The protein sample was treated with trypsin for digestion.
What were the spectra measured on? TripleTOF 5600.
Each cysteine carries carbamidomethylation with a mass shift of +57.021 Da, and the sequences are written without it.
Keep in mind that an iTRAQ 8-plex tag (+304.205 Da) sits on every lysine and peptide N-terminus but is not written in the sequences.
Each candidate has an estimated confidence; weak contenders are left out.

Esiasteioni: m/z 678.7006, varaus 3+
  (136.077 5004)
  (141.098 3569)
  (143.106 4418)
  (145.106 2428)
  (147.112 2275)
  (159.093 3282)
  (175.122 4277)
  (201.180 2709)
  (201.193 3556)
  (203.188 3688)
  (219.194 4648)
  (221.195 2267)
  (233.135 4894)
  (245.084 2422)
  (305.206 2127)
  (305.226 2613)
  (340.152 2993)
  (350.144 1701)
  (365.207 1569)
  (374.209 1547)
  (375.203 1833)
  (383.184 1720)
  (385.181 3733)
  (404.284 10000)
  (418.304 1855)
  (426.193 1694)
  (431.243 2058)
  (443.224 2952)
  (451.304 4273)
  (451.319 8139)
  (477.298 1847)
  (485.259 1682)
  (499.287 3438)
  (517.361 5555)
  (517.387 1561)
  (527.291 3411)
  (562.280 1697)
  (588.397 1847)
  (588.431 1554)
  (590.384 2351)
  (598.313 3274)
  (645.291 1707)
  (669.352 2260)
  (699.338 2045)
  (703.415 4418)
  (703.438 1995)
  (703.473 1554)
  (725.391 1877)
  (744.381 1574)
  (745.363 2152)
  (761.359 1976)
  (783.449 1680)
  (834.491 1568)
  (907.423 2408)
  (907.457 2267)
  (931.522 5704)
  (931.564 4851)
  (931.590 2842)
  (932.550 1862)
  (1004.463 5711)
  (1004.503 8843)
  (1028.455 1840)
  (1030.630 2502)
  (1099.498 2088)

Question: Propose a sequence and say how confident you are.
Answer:
  VIADLDVPYVAMHMR, 99%

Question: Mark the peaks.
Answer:
imm(Y): 136.08
y(1): 175.12
b(1): 404.28
y(3)-NH3: 426.19
y(3): 443.22
b(2): 517.36
b(3): 588.40
y(5): 645.29
b(4): 703.44
y(7): 907.42
b(6): 931.52
y(8): 1004.46